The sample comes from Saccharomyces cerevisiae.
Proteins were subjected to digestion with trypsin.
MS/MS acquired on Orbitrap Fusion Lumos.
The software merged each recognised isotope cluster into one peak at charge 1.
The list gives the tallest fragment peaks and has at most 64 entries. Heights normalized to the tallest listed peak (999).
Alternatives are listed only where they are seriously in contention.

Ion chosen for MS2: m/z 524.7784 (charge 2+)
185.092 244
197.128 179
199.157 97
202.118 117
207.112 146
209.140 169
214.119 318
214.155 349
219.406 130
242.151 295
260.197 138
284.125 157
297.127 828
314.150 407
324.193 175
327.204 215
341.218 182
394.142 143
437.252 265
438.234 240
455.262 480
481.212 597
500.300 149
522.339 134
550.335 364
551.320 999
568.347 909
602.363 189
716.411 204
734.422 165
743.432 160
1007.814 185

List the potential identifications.
* QIVNIPSFM [very high]

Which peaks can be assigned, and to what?
- internal-PS, 185.092
- internal-VN, 214.119
- a2, 214.155
- b2, 242.151
- y2, 297.127
- b3-NH3, 324.193
- internal-IVN, 327.204
- b3, 341.218
- b4-H2O, 437.252
- b4-NH3, 438.234
- b4, 455.262
- y4, 481.212
- b5-H2O, 550.335
- b5-NH3, 551.320
- b5, 568.347
- b7-H2O, 734.422

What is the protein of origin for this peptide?
Small ribosomal subunit protein uS4A (RPS9A, O13516), residues 139 to 147 (not unique: other genes encoding it, 1).

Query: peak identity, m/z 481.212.
It is y4 at m/z 481.212: the last 4 residues (PSFM), charge 1+.

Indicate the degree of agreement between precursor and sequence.
Expected m/z 524.7784; deviation -0.1 ppm.